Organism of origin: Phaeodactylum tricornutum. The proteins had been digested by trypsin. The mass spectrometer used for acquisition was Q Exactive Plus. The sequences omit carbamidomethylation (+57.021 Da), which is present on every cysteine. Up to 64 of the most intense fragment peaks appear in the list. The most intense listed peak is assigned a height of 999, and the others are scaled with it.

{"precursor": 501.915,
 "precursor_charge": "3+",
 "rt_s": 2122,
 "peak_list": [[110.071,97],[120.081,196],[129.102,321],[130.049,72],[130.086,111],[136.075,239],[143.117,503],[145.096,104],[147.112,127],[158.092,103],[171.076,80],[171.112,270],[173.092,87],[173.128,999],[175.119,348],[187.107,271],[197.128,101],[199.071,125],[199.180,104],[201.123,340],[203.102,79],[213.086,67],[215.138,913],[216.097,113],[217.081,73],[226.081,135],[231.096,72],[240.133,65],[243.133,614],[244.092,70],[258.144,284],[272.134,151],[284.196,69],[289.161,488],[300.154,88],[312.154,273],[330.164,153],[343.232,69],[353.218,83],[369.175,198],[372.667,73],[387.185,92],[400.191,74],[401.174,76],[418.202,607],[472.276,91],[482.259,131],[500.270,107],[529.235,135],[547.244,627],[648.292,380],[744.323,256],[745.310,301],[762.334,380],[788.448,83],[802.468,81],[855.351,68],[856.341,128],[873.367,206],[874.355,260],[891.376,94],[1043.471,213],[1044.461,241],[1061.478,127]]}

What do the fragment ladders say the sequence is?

Neutral mass 1502.723 Da (precursor m/z 501.915, 3+).

y ladder, starting at 19.018 for water plus a proton, read from the C-terminus:
y1 175.119: +156.101 = R
y2 289.161: +114.042 = N
y3 418.202: +129.041 = E
y4 547.244: +129.042 = E
y5 648.292: +101.048 = T
y6 762.334: +114.042 = N
y7 891.376: +129.042 = E
y9 1061.478: +170.102 = maybe A + V, or G + L/I; order not shown
Last y -> MH+ (whole peptide): 442.25 = a gap, not read here

b ladder (N-terminus first), start = proton (1.007):
b2 243.133: +242.126 = maybe E + L/I, or K + N; order not shown
b3 330.164: +87.031 = S
b5 500.270: +170.106 = maybe A + V, or G + L/I; order not shown

Between the cleavages of b 330.164 and y 1061.478, by the precursor mass: 113.10 = L/I
Between the cleavages of b 500.270 and y 1061.478, by the precursor mass: 57.01 = G
Between the cleavages of b 500.270 and y 891.376, by the precursor mass: 113.09 = L/I

Combined: [242.126]SLGLENTEENR. These steps give only the mass of each gap. L stands for leucine or isoleucine, which have the same mass.

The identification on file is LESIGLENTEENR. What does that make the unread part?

Gap 242.126 -> LE (242.127)
Peptide mass: 1502.721 Da (calculated).

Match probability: 99%
Marked peaks: 143.117 internal IG-CO | 158.092 y1-NH3 | 171.112 internal IG | 173.128 internal SI-CO | 175.119 y1 | 199.071 internal ES-H2O | 201.123 internal SI | 203.102 internal TE-CO | 213.086 internal TE-H2O | 215.138 a2 | 216.097 internal NT | 217.081 internal ES | 226.081 internal EN-H2O | 231.096 internal TE | 240.133 internal SIG-H2O | 243.133 b2 | 244.092 internal EN | 258.144 internal SIG | 272.134 y2-NH3 | 284.196 internal IGL | 289.161 y2 | 300.154 internal GLE | 312.154 b3-H2O | 330.164 b3 | 372.667 y6-H2O 2+ | 387.185 internal ESIG | 400.191 y3-H2O | 401.174 y3-NH3 | 418.202 y3 | 472.276 a5 | 482.259 b5-H2O | 500.270 b5 | 529.235 y4-H2O | 547.244 y4 | 648.292 y5 | 744.323 y6-H2O | 745.310 y6-NH3 | 762.334 y6 | 873.367 y7-H2O | 874.355 y7-NH3 | 891.376 y7 | 1043.471 y9-H2O | 1044.461 y9-NH3 | 1061.478 y9